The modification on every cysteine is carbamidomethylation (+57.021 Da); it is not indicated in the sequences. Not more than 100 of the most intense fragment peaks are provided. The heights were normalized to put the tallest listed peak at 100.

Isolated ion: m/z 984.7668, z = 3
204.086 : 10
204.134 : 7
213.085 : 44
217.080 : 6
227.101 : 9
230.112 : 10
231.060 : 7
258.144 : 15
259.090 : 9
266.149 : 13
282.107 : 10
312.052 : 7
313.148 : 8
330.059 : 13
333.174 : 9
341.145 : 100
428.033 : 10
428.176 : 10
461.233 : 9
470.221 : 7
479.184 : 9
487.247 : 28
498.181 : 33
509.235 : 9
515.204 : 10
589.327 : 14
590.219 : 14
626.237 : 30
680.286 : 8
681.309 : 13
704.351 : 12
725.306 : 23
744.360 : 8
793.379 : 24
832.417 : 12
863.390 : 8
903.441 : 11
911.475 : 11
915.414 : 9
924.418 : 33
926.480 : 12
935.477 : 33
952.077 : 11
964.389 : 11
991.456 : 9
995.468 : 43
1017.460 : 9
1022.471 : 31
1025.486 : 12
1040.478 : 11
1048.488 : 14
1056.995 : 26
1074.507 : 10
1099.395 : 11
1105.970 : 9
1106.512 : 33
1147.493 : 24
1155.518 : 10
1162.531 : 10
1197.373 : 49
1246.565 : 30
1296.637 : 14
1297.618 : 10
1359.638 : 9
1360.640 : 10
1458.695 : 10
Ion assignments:
y2 +GK: 204.134
y3 +E: 333.174
y4 +Q: 461.233
y5 +K: 589.327
y6 +D: 704.351
y7 +Q: 832.417
y8 +Y: 995.468
y11 +TSL: 1296.637
y16^2: 924.418
y18^2 +PV: 1022.471
y19^2 +S(+79.97): 1105.970
y20^2 +V: 1155.518
b5: 515.204
y16-H2O^2: 915.414
y19-H3PO4^2: 1056.995
y20-H3PO4^2: 1106.512
b5-NH3: 498.181
b6-NH3: 626.237
b7-NH3: 725.306
internal PDQ: 341.145
internal SPDQ: 428.176
Top hit: QSSPDQVS(+79.97)PVSEM(+15.99)TSTSLYQDKQEGK (95%)
PTMs: phosphorylation on S8 and oxidation on M13
Calculated mass: 2951.2743 Da
Matched intensity: 44%
Bond coverage: 13 of 25
Order not shown by the fragments: Q1-D5, P9-V10, S11-S15, T16-L18, G25-K26

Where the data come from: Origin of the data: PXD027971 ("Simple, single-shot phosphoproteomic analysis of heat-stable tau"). Species listed for the study: Macaca mulatta and Rattus norvegicus. Experimental condition: material: dorsolateral prefrontal cortex; time: 7 years of age; age group: young; extract: heat-stable fraction, TiO2 phosphopeptide enrichment. The sample was digested using trypsin. Note that the instrument was Q Exactive.